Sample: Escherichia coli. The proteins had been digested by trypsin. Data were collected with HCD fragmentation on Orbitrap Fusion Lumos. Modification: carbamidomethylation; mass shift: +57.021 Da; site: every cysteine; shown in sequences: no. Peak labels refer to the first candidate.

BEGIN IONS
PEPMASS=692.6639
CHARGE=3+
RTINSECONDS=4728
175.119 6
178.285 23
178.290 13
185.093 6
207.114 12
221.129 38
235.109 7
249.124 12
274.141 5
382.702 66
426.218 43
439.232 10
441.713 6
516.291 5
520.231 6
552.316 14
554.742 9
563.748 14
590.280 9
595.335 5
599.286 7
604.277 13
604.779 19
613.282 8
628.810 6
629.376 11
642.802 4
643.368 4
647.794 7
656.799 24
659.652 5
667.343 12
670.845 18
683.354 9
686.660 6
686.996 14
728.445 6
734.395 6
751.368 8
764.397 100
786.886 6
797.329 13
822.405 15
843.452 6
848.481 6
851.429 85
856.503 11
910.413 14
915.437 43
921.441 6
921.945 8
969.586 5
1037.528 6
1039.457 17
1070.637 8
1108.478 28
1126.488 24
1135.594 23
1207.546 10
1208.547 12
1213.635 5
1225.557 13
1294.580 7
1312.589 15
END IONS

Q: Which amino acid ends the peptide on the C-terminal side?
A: Arginine (R)

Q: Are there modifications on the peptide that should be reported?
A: Negative.

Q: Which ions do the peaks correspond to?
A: 764.397 = y6; 851.429 = y7; 382.702 = y6^2; 426.218 = y7^2; 1108.478 = b9-H2O; 1126.488 = b9; 656.799 = b11^2; 604.779 = b10-H2O^2 iso1; 1039.457 = b8; 1312.589 = b11; 552.316 = y4; 910.413 = b7; 686.996 = prec-NH3^3; 563.748 = b9^2; 604.277 = b10-H2O^2; 797.329 = b6; 1225.557 = b10; 207.114 = a2; 1208.547 = b10-H2O iso1; 667.343 = y5; 1207.546 = b10-H2O; 439.232 = y3; 554.742 = b9-H2O^2; 590.280 = int(PDIYT); 613.282 = b10^2; 921.945 = y15^2 iso1; 1294.580 = b11-H2O; 647.794 = b11-H2O^2; 235.109 = b2; 686.660 = prec-H2O^3; 1037.528 = y9; 520.231 = b8^2; 185.093 = int(SP); 921.441 = y15^2; 175.119 = y1; 274.141 = int(SVS)

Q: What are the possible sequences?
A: AYYDHFIESVSPDIYTR, 99%

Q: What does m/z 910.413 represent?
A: Identity of m/z 910.413: b7 - the first 7 residues (AYYDHFI), charge 1+.